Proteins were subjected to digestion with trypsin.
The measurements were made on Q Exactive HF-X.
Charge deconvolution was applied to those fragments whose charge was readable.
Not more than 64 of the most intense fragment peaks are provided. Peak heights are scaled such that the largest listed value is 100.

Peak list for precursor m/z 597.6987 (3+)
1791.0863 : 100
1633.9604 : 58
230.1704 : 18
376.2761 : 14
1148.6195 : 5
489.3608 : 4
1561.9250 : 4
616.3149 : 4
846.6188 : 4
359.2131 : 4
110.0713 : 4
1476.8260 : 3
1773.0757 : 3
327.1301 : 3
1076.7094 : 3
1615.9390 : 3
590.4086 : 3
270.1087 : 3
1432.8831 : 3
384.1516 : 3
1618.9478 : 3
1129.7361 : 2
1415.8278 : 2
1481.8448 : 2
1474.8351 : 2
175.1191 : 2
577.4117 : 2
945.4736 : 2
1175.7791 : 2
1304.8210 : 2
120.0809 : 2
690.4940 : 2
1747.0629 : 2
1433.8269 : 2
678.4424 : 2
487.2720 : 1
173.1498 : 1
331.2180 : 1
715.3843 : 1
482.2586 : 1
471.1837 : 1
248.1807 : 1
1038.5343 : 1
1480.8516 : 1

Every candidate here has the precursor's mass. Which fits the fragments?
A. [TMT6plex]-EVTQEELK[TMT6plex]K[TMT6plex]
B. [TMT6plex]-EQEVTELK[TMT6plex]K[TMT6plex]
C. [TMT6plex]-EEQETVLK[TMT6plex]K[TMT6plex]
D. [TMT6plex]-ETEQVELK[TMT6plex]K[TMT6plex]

(B)
b and y ions matched in the spectrum: 6 for A, 12 for B, 8 for C and 6 for D.

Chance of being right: 95%
What each peak is: y1 +K[TMT6plex] at 376.2761, y3 +LK[TMT6plex] at 846.6188, y5 +TE at 1076.7094, y6 +V at 1175.7791, y7 +E at 1304.8210, y8 +Q at 1432.8831, b1 +[TMT6plex]-E at 359.2131, b2 +Q at 487.2720, b3 +E at 616.3149, b4 +V at 715.3843, b6 +TE at 945.4736, b8 +LK[TMT6plex] at 1415.8278, a1 at 331.2180, precursor at 1791.0863, whole tag at 230.1704